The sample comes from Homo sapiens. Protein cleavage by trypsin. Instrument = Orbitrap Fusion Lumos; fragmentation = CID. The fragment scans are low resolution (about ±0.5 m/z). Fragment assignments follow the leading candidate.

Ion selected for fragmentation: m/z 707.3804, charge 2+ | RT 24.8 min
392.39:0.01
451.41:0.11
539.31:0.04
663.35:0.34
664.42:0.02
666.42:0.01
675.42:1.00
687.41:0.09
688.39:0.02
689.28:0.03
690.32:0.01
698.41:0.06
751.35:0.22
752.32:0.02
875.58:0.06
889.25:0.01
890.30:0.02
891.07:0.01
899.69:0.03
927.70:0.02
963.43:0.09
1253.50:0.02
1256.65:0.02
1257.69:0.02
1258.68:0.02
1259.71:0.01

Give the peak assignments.
451.41,y(1) +K[TMTpro]
663.35,y(3) +PD
875.58,y(5) +PD
539.31,b(2) +[TMTpro]-SM[Oxidation]
751.35,b(4) +PD
963.43,b(6) +PD
698.41,precursor-H2O++
664.42,y(3) 13C
752.32,b(4) 13C

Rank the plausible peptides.
[TMTpro]-SM[Oxidation]PDPDK[TMTpro]
P(correct): 98%

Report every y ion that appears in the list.
y1, y3 and y5.

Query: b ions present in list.
b2, b4 and b6.

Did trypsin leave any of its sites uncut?
It has none.